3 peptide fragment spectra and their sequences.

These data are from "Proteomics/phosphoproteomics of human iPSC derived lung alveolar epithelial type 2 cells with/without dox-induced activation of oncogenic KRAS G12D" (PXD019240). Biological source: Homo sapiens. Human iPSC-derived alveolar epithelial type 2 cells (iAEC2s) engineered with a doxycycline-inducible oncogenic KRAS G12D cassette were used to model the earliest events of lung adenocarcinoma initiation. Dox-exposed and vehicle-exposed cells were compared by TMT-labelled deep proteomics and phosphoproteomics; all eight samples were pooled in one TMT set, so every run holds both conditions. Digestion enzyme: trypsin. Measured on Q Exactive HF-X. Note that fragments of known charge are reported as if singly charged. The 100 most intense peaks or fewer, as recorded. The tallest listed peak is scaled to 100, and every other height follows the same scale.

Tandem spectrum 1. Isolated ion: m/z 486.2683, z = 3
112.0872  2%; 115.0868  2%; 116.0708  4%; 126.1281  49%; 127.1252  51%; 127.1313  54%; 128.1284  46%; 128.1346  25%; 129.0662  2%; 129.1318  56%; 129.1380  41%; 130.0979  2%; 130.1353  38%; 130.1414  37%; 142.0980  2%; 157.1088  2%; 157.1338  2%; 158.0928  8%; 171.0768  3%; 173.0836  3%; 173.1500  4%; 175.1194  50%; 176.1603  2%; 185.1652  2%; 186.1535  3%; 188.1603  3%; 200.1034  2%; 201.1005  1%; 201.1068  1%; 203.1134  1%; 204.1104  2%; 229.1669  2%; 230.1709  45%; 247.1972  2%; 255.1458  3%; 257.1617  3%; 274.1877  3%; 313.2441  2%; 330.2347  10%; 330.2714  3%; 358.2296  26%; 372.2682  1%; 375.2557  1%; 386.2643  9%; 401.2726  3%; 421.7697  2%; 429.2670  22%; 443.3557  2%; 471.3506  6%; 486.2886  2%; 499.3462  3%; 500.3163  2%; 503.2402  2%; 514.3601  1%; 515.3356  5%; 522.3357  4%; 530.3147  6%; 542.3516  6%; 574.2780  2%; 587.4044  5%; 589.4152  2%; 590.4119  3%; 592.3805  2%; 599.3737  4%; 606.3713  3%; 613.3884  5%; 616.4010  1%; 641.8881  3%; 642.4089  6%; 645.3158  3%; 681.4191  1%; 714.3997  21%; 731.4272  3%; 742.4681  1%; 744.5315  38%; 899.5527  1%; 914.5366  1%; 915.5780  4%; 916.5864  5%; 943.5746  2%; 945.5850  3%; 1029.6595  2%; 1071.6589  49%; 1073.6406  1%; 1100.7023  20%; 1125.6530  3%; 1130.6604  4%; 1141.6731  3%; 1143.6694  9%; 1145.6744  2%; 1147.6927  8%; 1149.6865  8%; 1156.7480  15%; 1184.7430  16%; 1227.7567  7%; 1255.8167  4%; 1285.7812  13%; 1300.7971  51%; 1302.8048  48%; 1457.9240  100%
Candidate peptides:
1. [+229.1629]-VGLNAQAAC[+57.0215]APR (90%)
Mods: a TMT 6/10/11-plex tag on the N-terminus and carbamidomethylation on C9 | Formula: C58[13C]4H106N19[15N]O18S | Share of listed intensity explained: 46% | Bonds covered: 7 of 11 | Order taken from the database: V1-G2, A5-Q6, C9-P11
Ion assignments: immonium R-17 = 112.09, tag reporter = 126.13, tag reporter = 127.13, tag reporter = 127.13, tag reporter = 128.13, tag reporter = 128.13, tag reporter = 129.13, tag reporter = 129.14, tag reporter = 130.14, tag reporter = 130.14, y1-18 = 157.11, y1-17 = 158.09, y1 = 175.12, tag ion = 230.17, y2-17 = 255.15, b2 = 386.26, a3 = 471.35, b3 = 499.35, y4 = 503.24, y5 = 574.28, b4 = 613.39, y6 = 645.32

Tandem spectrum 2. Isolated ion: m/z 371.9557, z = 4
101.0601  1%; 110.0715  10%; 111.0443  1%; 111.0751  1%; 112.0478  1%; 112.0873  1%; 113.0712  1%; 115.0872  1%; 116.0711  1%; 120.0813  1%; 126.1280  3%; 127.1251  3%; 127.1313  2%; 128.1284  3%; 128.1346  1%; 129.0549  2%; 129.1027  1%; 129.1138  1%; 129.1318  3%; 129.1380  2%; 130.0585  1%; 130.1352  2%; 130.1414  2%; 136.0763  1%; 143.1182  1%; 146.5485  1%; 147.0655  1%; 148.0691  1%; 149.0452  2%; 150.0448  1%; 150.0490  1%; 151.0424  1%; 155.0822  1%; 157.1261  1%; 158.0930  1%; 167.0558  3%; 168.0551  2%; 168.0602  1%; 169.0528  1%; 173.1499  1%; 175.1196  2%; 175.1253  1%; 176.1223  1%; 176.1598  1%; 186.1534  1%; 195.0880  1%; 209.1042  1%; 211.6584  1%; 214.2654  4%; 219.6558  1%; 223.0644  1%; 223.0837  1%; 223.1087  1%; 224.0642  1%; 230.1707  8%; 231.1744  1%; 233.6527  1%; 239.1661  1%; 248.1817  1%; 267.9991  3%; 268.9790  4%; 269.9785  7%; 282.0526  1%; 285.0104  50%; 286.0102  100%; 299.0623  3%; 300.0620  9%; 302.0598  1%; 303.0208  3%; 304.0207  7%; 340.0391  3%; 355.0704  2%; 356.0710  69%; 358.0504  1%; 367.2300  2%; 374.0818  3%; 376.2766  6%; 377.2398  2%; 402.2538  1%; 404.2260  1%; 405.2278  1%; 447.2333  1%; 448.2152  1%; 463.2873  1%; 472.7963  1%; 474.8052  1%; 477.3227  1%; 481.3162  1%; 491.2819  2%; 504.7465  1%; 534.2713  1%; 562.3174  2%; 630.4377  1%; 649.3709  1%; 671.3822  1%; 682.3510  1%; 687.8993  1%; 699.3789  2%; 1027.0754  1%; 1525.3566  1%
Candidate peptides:
1. [+229.1629]-FNAHHGDTK[+229.1629] (90%)
Mods: a TMT 6/10/11-plex tag on the N-terminus and a TMT 6/10/11-plex tag on K9 | Formula: C60[13C]8H103N17[15N]2O18 | Share of listed intensity explained: 16% | Bonds covered: 8 of 8 | Order taken from the database: none
Ion assignments: immonium H = 110.07, immonium H M+1 = 111.08, immonium F = 120.08, tag reporter = 126.13, tag reporter = 127.13, tag reporter = 127.13, tag reporter = 128.13, tag reporter = 128.13, tag reporter = 129.13, tag reporter = 129.14, tag reporter = 130.14, tag reporter = 130.14, tag ion = 230.17, tag ion M+1 = 231.17, y2^2+ = 239.17, y1 = 376.28, b1 = 377.24, b6^2+ = 447.23, a2 = 463.29, y2 = 477.32, b2 = 491.28, b7^2+ = 504.75, b3 = 562.32, y4 = 649.37, a4 = 671.38, b4-17 = 682.35, b4 = 699.38

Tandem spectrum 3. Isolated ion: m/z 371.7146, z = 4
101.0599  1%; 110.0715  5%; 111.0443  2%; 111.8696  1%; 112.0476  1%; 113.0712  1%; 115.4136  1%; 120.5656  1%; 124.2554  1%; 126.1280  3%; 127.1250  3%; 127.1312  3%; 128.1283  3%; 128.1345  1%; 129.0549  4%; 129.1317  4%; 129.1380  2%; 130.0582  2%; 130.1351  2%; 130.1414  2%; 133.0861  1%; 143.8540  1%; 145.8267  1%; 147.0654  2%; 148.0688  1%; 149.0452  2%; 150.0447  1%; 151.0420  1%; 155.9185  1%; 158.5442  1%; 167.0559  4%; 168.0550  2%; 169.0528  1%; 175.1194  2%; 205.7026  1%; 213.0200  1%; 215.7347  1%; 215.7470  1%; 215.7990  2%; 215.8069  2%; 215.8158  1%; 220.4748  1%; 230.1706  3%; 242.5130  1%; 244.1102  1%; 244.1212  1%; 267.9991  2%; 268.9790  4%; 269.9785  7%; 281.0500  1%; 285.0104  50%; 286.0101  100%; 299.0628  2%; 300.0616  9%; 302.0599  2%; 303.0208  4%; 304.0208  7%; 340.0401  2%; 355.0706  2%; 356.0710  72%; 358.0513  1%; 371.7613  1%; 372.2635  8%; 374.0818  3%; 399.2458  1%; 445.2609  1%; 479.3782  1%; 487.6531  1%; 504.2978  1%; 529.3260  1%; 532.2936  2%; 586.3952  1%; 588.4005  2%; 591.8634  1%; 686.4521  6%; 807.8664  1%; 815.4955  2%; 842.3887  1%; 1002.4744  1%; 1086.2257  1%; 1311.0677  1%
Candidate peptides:
1. [+229.1629]-TNSHEPGK[+229.1629]R (90%)
Mods: a TMT 6/10/11-plex tag on the N-terminus and a TMT 6/10/11-plex tag on K8 | Formula: C57[13C]8H108N18[15N]2O19 | Share of listed intensity explained: 12% | Bonds covered: 5 of 8 | Order taken from the database: T1-N2, P6-K8
Ion assignments: immonium H = 110.07, tag reporter = 126.13, tag reporter = 127.13, tag reporter = 127.13, tag reporter = 128.13, tag reporter = 128.13, tag reporter = 129.13, tag reporter = 129.14, tag reporter = 130.14, tag reporter = 130.14, y1 = 175.12, tag ion = 230.17, y5-18^2+ = 399.25, b2 = 445.26, a3 = 504.30, b3 = 532.29, y4 = 686.45, y5 = 815.50